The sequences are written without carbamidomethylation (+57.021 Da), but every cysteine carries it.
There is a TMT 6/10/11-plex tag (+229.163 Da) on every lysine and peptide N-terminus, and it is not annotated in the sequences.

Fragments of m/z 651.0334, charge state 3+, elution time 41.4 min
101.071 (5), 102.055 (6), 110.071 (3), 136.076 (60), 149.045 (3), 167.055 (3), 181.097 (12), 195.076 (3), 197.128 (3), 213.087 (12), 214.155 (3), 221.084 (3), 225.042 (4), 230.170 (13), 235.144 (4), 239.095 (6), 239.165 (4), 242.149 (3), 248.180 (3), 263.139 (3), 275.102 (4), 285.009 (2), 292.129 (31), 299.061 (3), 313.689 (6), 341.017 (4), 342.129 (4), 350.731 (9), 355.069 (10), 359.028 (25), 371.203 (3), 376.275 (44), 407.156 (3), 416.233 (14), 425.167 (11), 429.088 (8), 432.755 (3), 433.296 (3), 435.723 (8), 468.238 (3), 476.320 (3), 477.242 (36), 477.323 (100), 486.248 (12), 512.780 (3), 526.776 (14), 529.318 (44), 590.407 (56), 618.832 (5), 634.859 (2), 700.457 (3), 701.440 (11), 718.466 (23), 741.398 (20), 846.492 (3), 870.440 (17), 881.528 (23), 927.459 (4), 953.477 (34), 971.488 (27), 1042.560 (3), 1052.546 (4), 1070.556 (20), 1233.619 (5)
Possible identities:
  ADLPDETVYQITK, 99%
Modifications: only the fixed ones
Intensity explained: 73%
Cleavages seen: 10 of 12
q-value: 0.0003
Source protein: C4-dicarboxylate ABC transporter substrate-binding protein (DQK91_12090, A0A6P1ZIV7)
Organism: Oceanidesulfovibrio marinus
Measured neutral mass: 1950.078 Da
Residues the ladder does not order: A1-D2, P4-D5
Fragment matches: 376.275 (y1+); 477.323 (y2+); 239.165 (y2++); 590.407 (y3+); 718.466 (y4+); 881.528 (y5+); 416.233 (b2+); 529.318 (b3+); 741.398 (b5+); 870.440 (b6+); 971.488 (b7+); 1070.556 (b8+); 1233.619 (b9+); 700.457 (y4-H2O+); 701.440 (y4-NH3+); 350.731 (y4-H2O++); 432.755 (y5-NH3++); 953.477 (b7-H2O+); 1052.546 (b8-H2O+); 1042.560 (a8+); 213.087 (int(PD)); 214.155 (int(QI-CO)); 235.144 (int(VY-CO)); 242.149 (int(QI)); 263.139 (int(VY)); 292.129 (int(YQ)); 342.129 (int(PDE)); 101.071 (imm Q); 102.055 (imm E); 136.076 (imm Y); 230.170 (cleaved tag)

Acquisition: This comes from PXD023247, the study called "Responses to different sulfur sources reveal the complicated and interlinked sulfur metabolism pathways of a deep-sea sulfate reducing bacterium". Origin (species): Oceanidesulfovibrio marinus. The sample: run type: fraction series; strain: CS1; material: cells. Proteolysis: trypsin. The instrument was Q Exactive Plus, and the fragmentation method was HCD.